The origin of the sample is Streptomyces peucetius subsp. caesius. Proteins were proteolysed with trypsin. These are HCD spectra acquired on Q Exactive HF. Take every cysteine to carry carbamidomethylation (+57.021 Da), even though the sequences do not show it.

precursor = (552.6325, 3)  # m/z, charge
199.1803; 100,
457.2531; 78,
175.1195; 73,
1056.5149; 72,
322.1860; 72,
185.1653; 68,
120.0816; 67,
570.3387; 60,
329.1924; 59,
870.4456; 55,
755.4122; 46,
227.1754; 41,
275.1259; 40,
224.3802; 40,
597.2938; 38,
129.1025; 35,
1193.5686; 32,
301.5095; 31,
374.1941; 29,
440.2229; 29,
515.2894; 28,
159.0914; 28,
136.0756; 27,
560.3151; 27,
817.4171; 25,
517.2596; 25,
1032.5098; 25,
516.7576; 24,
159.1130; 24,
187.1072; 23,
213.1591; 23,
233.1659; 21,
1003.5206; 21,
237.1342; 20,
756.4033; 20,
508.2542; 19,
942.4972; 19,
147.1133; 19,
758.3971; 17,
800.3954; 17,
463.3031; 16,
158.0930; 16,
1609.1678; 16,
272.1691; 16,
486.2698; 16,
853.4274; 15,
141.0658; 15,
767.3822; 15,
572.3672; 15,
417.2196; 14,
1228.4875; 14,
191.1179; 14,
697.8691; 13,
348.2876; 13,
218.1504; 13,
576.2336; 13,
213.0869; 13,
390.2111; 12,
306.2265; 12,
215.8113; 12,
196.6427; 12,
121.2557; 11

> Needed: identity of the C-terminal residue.
Arginine, symbol R.

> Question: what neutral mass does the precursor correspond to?
M = (m/z − 1.00728) × 3 = 1654.876 Da.

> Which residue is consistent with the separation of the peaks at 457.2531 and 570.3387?
The gap is 113.0856, which matches leucine or isoleucine (L/I), residue mass 113.0841.

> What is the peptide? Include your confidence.
LLVHHWDNALQGPR, very high, 99%

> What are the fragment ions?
{"175.1195": "y1+", "272.1691": "y2+", "329.1924": "y3+", "457.2531": "y4+", "570.3387": "y5+", "755.4122": "y7+", "870.4456": "y8+", "1056.5149": "y9+", "1193.5686": "y10+", "597.2938": "y10++", "227.1754": "b2+", "463.3031": "b4+", "508.2542": "b8++", "158.0930": "y1-NH3+", "440.2229": "y4-NH3+", "853.4274": "y8-NH3+", "199.1803": "a2+", "185.1653": "internal LV-CO", "213.1591": "internal LV", "237.1342": "internal VH", "275.1259": "internal HH", "374.1941": "internal VHH", "576.2336": "internal HHWD", "159.0914": "imm. W"}

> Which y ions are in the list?
y1, y2, y3, y4, y5, y7, y8, y9 and y10.

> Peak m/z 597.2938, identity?
Identity of m/z 597.2938: y10++ - the last 10 residues (HWDNALQGPR), charge 2+.

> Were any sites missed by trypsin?
The peptide contains none.